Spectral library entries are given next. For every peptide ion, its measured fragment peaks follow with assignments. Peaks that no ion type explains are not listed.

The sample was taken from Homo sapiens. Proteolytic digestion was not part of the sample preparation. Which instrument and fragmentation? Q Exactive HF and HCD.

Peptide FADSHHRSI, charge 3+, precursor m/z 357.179
120.081 [1000] [imm. F] 461.728 [166] [y8²⁺] 512.294 [144] [y4] 368.696 [120] [y6²⁺] 110.072 [117] [imm. H] 86.097 [112] [imm. L/I] 325.180 [85] [y5²⁺] 426.210 [72] [y7²⁺]
191.118 [68] [a2] 375.235 [48] [y3] 225.098 [44] [internal SH] 452.723 [30] [y8-H2O²⁺] 187.072 [25] [internal AD] 256.651 [20] [y4²⁺] 159.077 [19] [internal AD-CO] 417.204 [19] [y7-H2O²⁺]
132.102 [18] [y1] 649.353 [18] [y5] 112.087 [17] [imm. R-NH3] 197.103 [16] [internal SH-CO] 219.113 [15] [b2]
Assignment confidence: 99%

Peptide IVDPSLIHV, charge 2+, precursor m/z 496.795
86.097 [1000] [imm. L/I] 185.165 [568] [a2] 255.145 [333] [y2] 72.082 [203] [imm. V] 665.399 [158] [y6] 213.160 [154] [b2] 70.066 [133] [imm. P] 110.072 [85] [imm. H]
780.428 [61] [y7] 368.229 [54] [y3] 333.203 [45] [y6²⁺] 328.187 [44] [b3] 548.322 [43] [internal PSLIH] 185.092 [36] [internal PS] 568.345 [32] [y5] 298.176 [32] [internal PSL]
413.204 [30] [internal DPSL] 173.129 [28] [internal SL-CO] 118.087 [26] [y1] 411.261 [26] [internal PSLI] 251.151 [24] [internal IH] 300.120 [19] [internal DPS] 481.315 [18] [y4] 213.088 [17] [internal DP]
647.390 [17] [y6-H2O] 237.135 [17] [y2-H2O] 282.109 [16] [internal DPS-H2O] 201.124 [15] [internal SL] 879.499 [15] [y8]
Assignment confidence: 99%

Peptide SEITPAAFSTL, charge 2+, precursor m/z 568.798
86.097 [1000] [imm. L/I] 217.082 [680] [b2] 189.087 [503] [a2] 120.081 [403] [imm. F] 132.102 [356] [y1] 233.150 [334] [y2] 240.134 [311] [internal PAA] 215.139 [287] [y2-H2O]
330.166 [149] [b3] 169.098 [144] [internal PA] 341.182 [119] [internal TPAA] 431.214 [114] [b4] 387.202 [106] [internal PAAF] 706.377 [102] [y7] 102.055 [80] [imm. E] 320.183 [72] [y3]
670.342 [60] [b7] 235.108 [57] [internal FS] 143.082 [56] [internal AA] 84.045 [55] [imm. E-H2O] 413.204 [48] [b4-H2O] 474.235 [46] [internal PAAFS] 199.108 [40] [internal TP] 141.102 [39] [internal PA-CO]
Assignment confidence: 99%

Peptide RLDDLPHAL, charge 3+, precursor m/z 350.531
86.097 [1000] [imm. L/I] 500.247 [755] [b4] 235.119 [562] [internal PH] 437.251 [207] [y4] 385.220 [145] [b3] 340.198 [114] [y3] 88.040 [102] [imm. D] 110.072 [84] [imm. H]
306.156 [71] [internal PHA] 209.104 [71] [internal HA] 207.124 [59] [internal PH-CO] 270.193 [52] [b2] 219.129 [42] [y4²⁺] 419.240 [38] [y4-H2O] 483.219 [37] [b4-NH3] 368.192 [22] [b3-NH3]
242.198 [19] [a2] 482.236 [18] [b4-H2O] 132.102 [18] [y1] 112.087 [18] [imm. R-NH3] 181.108 [13] [internal HA-CO] 613.331 [10] [b5]
Assignment confidence: 99%